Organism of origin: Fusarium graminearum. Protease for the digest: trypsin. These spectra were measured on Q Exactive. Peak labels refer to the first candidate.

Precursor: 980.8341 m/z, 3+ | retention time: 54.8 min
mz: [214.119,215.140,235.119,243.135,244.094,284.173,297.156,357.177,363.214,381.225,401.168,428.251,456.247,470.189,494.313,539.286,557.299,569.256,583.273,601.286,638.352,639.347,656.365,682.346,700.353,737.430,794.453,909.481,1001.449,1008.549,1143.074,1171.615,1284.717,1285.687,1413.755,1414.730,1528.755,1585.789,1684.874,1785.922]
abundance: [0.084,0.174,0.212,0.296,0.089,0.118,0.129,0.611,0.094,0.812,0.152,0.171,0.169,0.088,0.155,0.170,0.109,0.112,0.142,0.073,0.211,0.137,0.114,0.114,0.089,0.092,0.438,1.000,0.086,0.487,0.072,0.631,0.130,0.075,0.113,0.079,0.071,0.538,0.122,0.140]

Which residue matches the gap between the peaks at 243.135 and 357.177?
The gap amounts to 114.042; the matching residue is asparagine (N) at residue mass 114.043.

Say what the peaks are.
y2+ +HK = 284.17, y3+ +P = 381.23, y4+ +L = 494.31, y7+ +GSV = 737.43, y8+ +G = 794.45, y9+ +N[+0.9840] = 909.48, y10+ +V = 1008.55, y11+ +Y = 1171.62, y13+ +EI = 1413.76, y14+ +D = 1528.76, y15+ +G = 1585.79, y16+ +V = 1684.87, y17+ +T = 1785.92, y22++ = 1143.07, b2+ +LE = 243.14, b3+ +N = 357.18, b4+ +V = 456.25, b5+ +T = 557.30, b6+ +V = 656.37, y3-H2O+ = 363.21, b5-H2O+ = 539.29, b6-H2O+ = 638.35, a2+ = 215.14, a4+ = 428.25, int(NV) = 214.12, int(PH) = 235.12, int(EN) = 244.09, int(LGDD) = 401.17

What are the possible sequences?
LENVTVLGDDVTVGDEIYVN[+0.9840]GGSVLPHK [high]